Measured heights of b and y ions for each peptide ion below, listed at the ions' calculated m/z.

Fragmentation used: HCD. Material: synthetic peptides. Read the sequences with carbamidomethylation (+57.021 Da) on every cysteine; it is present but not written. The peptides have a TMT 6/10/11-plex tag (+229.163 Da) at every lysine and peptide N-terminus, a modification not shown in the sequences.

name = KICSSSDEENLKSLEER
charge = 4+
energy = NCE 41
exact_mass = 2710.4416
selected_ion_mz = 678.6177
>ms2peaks
> 175.119 100 "y1"
> 294.218 33 "b1++"
> 304.162 46 "y2"
> 350.760 14 "b2++"
> 430.775 18 "b3++"
> 433.204 10 "y3"
> 474.291 13 "b4++"
> 495.793 6 "y6++"
> 517.807 17 "b5++"
> 546.288 12 "y4"
> 552.335 10 "y7++"
> 561.323 11 "b6++"
> 587.428 15 "b1"
> 609.356 11 "y8++"
> 618.837 100 "b7++"
> 633.320 37 "y5"
> 673.878 12 "y9++"
> 683.358 41 "b8++"
> 693.717 14 "b12+++"
> 700.512 4 "b2"
> 722.727 11 "b13+++"
> 738.399 26 "y10++"
> 747.879 35 "b9++"
> 760.422 4 "b14+++"
> 795.912 9 "y11++"
> 803.436 8 "b15+++"
> 804.901 31 "b10++"
> 839.428 5 "y12++"
> 846.451 19 "b16+++"
> 860.543 2 "b3"
> 861.443 9 "b11++"
> 882.944 5 "y13++"
> 926.460 8 "y14++"
> 990.578 5 "y6"
> 1006.476 8 "y15++"
> 1063.018 7 "y16++"
> 1103.662 3 "y7"
> 1217.705 3 "y8"
> 1236.666 6 "b7"
> 1365.708 2 "b8"
> 1475.790 3 "y10"
> 1494.751 2 "b9"
> 1608.794 3 "b10"

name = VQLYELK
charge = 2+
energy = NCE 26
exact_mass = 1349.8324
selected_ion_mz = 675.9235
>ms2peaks
> 329.239 93 "b1"
> 376.276 51 "y1"
> 457.297 50 "b2"
> 489.360 56 "y2"
> 570.381 51 "b3"
> 618.402 44 "y3"
> 733.445 11 "b4"
> 781.466 66 "y4"
> 862.487 65 "b5"
> 894.550 39 "y5"
> 975.571 27 "b6"
> 1022.608 100 "y6"

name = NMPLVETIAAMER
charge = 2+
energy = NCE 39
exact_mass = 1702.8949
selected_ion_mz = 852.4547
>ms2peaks
> 175.119 44 "y1"
> 304.162 6 "y2"
> 344.213 100 "b1"
> 435.202 4 "y3"
> 475.254 58 "b2"
> 506.239 5 "y4"
> 572.306 5 "b3"
> 577.276 6 "y5"
> 685.390 25 "b4"
> 690.360 6 "y6"
> 784.459 17 "b5"
> 791.408 20 "y7"
> 913.501 19 "b6"
> 920.451 14 "y8"
> 1014.549 14 "b7"
> 1019.519 8 "y9"
> 1127.633 3 "b8"
> 1132.603 7 "y10"
> 1198.670 6 "b9"
> 1229.656 67 "y11"
> 1269.707 4 "b10"
> 1360.696 13 "y12"
> 1529.791 4 "b12"